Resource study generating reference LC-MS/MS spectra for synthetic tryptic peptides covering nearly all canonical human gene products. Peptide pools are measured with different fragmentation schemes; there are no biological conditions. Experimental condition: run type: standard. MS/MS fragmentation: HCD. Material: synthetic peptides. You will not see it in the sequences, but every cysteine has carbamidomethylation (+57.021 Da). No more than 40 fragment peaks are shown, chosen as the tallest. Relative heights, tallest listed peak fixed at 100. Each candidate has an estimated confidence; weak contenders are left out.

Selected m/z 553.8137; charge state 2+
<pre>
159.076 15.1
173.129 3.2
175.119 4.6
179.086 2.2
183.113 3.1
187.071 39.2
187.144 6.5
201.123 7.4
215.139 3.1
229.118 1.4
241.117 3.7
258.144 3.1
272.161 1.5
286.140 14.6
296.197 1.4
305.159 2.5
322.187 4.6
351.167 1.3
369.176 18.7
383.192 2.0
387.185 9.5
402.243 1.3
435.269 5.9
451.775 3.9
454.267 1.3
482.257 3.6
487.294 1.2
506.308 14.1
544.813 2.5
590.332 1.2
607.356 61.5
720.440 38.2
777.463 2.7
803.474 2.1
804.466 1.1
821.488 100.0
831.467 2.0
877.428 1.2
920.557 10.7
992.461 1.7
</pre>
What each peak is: 175.119 = y1+, 322.187 = y2+, 435.269 = y3+, 506.308 = y4+, 607.356 = y5+, 720.440 = y6+, 821.488 = y7+, 920.557 = y8+, 187.071 = b2+, 286.140 = b3+, 387.185 = b4+, 305.159 = y2-NH3+, 590.332 = y5-NH3+, 803.474 = y7-H2O+, 804.466 = y7-NH3+, 402.243 = y7-H2O++, 451.775 = y8-H2O++, 487.294 = y9-H2O++, 369.176 = b4-H2O+, 482.257 = b5-H2O+, 159.076 = a2+, 258.144 = a3+, 544.813 = precursor-H2O++, 173.129 = int(VT-CO), 183.113 = int(VT-H2O), 187.144 = int(TI-CO), 201.123 = int(VT), 215.139 = int(TI), 272.161 = int(AVT)
Leading candidate: DAVTITALFR - 99%
Chemical formula: C50H83N13O15
Explained intensity: 95%
Bonds covered: 8 of 9
Precursor neutral mass: 1105.613 Da
Residues whose order the peaks leave open: D1-A2